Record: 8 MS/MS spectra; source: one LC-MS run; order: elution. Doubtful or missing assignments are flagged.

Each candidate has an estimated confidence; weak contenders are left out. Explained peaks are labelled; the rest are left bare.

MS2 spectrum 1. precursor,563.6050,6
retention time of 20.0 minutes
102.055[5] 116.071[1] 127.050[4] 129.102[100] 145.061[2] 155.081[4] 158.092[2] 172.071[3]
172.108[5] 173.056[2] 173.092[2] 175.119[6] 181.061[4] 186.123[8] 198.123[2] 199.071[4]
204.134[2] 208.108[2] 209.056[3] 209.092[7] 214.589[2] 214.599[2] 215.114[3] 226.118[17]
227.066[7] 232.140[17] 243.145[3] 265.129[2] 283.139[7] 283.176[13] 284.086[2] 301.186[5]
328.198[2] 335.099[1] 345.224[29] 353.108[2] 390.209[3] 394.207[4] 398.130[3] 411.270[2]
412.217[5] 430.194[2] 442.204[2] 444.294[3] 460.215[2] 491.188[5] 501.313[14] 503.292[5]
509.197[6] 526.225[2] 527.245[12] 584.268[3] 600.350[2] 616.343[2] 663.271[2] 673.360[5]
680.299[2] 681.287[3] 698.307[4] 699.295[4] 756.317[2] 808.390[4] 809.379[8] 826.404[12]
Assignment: no reliable match

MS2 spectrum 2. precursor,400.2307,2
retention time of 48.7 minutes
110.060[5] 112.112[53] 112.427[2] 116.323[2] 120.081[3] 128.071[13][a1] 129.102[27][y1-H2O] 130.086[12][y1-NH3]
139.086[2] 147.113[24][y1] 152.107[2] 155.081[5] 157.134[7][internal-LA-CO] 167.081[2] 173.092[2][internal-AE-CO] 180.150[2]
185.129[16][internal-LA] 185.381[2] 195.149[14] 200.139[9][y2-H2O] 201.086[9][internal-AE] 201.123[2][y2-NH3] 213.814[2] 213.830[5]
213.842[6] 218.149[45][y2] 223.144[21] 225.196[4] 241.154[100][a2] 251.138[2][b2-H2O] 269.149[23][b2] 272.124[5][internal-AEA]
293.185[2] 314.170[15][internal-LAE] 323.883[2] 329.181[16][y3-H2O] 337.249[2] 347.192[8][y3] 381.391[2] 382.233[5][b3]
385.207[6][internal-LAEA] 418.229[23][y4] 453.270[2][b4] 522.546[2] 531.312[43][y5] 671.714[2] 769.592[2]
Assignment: (+26.02)-EILAEAK 0.90
PTMs: an acetaldehyde adduct on the N-terminus
Mass error: -2.3 ppm
Stretches of unproven order: E1-I2

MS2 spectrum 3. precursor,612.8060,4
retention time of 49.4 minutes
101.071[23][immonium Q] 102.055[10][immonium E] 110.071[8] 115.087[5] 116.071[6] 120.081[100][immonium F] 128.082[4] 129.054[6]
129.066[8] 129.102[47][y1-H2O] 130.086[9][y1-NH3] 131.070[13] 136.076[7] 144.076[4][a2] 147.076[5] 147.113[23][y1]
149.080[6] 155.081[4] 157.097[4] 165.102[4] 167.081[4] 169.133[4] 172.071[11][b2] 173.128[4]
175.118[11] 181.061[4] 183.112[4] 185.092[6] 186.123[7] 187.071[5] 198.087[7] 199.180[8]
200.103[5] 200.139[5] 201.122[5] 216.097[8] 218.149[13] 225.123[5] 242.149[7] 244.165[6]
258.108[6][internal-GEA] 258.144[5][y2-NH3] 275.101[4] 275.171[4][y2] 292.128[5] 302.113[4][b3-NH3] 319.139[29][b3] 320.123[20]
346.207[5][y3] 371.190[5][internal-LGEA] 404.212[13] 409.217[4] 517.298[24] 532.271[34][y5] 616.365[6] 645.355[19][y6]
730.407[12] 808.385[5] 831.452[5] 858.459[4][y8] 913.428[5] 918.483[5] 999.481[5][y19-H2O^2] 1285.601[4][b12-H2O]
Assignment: NGFIQ(+0.98)SLKDDPSQSANVLGEAQK at M+1 0.50; NGFIQSLKDDPSQ(+0.98)SANVLGEAQK at M+1 0.35

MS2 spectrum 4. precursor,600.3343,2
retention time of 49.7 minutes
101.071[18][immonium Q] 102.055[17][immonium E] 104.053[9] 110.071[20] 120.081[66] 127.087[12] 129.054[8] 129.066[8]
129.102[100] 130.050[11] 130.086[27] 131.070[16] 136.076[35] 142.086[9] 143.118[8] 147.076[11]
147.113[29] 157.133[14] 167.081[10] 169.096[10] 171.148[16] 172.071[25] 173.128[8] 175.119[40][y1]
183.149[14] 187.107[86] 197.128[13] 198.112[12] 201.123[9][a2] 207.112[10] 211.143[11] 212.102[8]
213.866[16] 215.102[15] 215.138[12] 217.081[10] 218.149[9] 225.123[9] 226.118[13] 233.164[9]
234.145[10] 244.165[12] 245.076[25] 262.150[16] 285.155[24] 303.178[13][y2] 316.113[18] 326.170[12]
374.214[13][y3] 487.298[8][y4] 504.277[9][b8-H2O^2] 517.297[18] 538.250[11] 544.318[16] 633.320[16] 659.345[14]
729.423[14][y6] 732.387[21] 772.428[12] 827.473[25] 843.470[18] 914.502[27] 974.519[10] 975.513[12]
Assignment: LDK(+114.03)ELLAQR 0.40; NGLAALDANIAR at M+1 0.25
Another sequence also explains some of the peaks.

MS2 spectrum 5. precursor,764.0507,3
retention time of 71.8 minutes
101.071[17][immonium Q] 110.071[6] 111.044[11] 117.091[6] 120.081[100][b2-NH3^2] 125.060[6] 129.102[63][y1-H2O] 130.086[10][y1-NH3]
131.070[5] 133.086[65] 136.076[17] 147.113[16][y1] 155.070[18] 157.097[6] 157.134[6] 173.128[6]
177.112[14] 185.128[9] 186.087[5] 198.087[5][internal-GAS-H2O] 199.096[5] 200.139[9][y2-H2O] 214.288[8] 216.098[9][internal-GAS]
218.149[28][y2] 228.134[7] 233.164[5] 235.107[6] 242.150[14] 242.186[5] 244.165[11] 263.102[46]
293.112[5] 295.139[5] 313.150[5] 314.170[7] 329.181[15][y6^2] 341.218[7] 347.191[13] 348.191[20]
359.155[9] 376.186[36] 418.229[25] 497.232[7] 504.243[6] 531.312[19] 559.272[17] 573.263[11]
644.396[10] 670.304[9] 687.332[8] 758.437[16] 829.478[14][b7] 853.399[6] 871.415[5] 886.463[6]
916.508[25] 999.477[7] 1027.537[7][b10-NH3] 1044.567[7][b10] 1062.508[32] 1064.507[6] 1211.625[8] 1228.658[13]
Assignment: VRSLNKMGASDPSDSSDPQVAK at M+1 0.60; FLSLTEEDLNKFESLTM(+15.99)GAK at M+1 0.10
Another sequence also explains some of the peaks.

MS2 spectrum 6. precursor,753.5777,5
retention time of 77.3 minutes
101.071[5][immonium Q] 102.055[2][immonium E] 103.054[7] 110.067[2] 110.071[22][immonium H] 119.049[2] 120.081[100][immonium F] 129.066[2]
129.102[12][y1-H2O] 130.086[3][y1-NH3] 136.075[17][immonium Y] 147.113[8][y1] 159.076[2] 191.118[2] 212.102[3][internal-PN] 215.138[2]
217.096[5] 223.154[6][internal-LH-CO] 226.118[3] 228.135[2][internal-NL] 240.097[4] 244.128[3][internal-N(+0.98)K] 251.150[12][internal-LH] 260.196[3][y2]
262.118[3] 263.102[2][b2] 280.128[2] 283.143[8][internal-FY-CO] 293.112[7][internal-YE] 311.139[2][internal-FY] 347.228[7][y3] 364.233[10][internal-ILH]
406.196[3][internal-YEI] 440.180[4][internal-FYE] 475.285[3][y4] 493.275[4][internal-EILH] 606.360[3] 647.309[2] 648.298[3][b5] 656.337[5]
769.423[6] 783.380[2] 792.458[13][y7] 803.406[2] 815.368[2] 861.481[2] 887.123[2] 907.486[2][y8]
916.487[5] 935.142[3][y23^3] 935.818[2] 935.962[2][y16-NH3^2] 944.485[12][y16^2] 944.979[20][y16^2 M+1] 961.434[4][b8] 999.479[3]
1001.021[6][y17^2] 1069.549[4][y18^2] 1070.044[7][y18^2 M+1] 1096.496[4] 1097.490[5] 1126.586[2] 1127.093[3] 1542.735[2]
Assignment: FN(+0.98)KEQQNAFYEILHLPNLNEEQRN(+0.98)GFIQSLK 0.40; FNKEQQN(+0.98)AFYEILHLPNLNEEQRN(+0.98)GFIQSLK 0.20; FNKEQ(+0.98)QNAFYEILHLPNLNEEQRN(+0.98)GFIQSLK 0.15; FNKEQQ(+0.98)NAFYEILHLPNLNEEQRN(+0.98)GFIQSLK 0.10
The doubt is over which residue is modified.

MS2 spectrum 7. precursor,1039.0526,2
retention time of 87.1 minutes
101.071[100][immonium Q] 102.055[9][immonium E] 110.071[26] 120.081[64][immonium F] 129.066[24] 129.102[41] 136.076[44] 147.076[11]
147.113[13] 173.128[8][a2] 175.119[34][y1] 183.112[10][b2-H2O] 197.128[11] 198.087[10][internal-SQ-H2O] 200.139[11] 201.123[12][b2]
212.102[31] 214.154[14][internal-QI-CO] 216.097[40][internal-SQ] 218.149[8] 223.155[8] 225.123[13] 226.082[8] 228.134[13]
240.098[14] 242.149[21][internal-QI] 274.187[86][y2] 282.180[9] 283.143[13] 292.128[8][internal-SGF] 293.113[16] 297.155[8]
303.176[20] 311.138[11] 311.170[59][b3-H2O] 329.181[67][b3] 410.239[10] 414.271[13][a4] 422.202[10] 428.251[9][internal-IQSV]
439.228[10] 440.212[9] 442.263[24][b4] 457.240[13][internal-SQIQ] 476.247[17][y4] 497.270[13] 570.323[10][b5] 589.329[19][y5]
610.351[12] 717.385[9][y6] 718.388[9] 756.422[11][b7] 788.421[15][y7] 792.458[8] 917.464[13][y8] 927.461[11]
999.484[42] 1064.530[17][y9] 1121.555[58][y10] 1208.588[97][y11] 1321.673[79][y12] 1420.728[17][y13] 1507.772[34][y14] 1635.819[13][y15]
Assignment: LSQIQSVISGFEAQLSDVR 0.99
PTMs: none
Mass error: +2.7 ppm
Peptide ends: one end was not made by the enzyme
Stretches of unproven order: L1-S2, S16-D17

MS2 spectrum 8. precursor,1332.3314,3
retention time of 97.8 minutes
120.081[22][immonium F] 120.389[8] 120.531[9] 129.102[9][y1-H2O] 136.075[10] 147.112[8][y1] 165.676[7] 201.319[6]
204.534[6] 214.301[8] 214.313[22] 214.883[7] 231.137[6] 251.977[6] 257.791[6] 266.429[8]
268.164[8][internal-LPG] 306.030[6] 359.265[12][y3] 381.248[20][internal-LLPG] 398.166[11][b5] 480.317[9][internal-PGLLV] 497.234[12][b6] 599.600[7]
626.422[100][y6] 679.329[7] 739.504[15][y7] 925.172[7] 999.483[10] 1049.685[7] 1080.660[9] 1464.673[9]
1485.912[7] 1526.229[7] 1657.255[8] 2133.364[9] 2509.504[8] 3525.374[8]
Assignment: SN(-17.03)GGVVSLSVEHSEVSSAFATEEQSWNLNNLLPGLLVK 0.35

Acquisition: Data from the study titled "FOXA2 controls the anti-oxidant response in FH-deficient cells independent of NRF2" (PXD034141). The sample under study is from Mus musculus. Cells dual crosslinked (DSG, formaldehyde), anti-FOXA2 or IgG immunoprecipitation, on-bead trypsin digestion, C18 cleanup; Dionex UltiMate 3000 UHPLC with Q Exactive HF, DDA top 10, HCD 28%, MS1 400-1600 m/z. The sample: strain: Fh1fl/fl cell line; material: cells; genotype: wild type (Fh1 floxed); time: 48 hours culture; extract: RIME immunoprecipitation, on-bead tryptic digest. The proteins underwent trypsin digestion. For these measurements the instrument was Q Exactive HF and fragmentation was done by HCD.